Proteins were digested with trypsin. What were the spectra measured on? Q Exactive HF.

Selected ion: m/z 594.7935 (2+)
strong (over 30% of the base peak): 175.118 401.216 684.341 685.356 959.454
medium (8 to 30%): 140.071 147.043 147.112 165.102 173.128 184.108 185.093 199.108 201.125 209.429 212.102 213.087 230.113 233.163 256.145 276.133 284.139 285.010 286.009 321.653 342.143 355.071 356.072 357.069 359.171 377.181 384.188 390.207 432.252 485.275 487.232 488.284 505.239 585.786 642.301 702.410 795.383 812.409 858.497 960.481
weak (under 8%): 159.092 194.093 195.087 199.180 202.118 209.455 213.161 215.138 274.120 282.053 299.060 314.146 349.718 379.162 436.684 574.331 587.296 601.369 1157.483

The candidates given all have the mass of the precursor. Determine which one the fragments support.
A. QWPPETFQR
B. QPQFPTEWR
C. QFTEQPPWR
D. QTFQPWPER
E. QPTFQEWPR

D, peptide QTFQPWPER.

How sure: firm, 99%
Fragment assignments: 175.12 y1, 401.22 y3, 587.30 y4, 684.34 y5, 812.41 y6, 959.45 y7, 230.11 b2, 377.18 b3, 505.24 b4, 384.19 y3-NH3, 795.38 y6-NH3, 212.10 b2-H2O, 213.09 b2-NH3, 359.17 b3-H2O, 487.23 b4-H2O, 202.12 a2, 585.79 precursor-H2O++, 256.15 internal PW-CO, 276.13 internal FQ, 284.14 internal PW, 159.09 immonium W
Another precursor seems to contribute: LSQGVTLVVDR, 2+, precursor 593.84. Ions: 488.28 y4, 601.37 y5, 702.41 y6, 858.50 y8